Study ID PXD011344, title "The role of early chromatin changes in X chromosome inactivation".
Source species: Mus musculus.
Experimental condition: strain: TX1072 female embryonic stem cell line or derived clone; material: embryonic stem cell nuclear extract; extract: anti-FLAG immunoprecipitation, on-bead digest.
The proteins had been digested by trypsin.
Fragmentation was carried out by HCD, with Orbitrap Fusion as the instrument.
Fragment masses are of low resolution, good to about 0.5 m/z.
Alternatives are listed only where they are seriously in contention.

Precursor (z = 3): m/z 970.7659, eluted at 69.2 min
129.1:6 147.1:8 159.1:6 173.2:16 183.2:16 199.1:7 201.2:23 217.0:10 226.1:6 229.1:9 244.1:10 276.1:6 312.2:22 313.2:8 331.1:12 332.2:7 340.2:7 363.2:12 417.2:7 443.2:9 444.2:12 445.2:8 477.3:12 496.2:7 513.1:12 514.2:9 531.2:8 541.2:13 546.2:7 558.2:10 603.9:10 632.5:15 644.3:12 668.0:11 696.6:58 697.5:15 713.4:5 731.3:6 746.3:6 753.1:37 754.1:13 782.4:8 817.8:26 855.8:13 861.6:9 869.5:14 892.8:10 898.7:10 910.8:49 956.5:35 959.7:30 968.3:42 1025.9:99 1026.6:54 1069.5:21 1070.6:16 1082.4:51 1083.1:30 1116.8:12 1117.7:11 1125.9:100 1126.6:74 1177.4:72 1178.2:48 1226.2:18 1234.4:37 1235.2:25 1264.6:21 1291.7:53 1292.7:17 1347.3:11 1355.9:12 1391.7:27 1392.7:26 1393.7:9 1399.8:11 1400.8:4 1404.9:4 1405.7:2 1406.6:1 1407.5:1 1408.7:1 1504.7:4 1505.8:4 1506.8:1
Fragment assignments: y1 +K (147.1), y2 +E (276.1), y3 +S (363.2), y4 +N (477.3), y7 +SAF (782.4), y8 +S (869.5), y9 +S (956.5), y10 +L (1069.5), y11^2+ +H (603.9), y12^2+ +G (632.5), y13^2+ +A (668.0), y14 +G (1391.7), y14^2+ (696.6), y15 +I (1504.7), y15^2+ (753.1), y16^2+ +E (817.8), y17^2+ +W (910.8), y18^2+ +D (968.3), y19^2+ +D (1025.9), y20^2+ +L (1082.4), y21^2+ +S (1125.9), y22^2+ +C (1177.4), y23^2+ +N (1234.4), y25^2+ +EN (1355.9), b2 +LS (201.2), b4 +EN (444.2), b5 +N (558.2), y1-18 (129.1), b2-18 (183.2), b3-18 (312.2), b5-17 (541.2), b6-17 (644.3), b7-17 (731.3), a2 (173.2), W immonium (159.1), y10 isotope (1070.6), y14 isotope (1392.7), y15 isotope (1505.8)
First choice: LSENNCSLDDWEIGAGHLSSSAFNSEK
Assignment confidence: confident
Elemental formula: C122H184N34O47S; Calculated mass: 2909.2774 Da; Explained intensity: 59%; Bond coverage: 22 of 26; Organism: Mus musculus; Residues the ladder does not order: L1-S2, E3-N4, S21-F23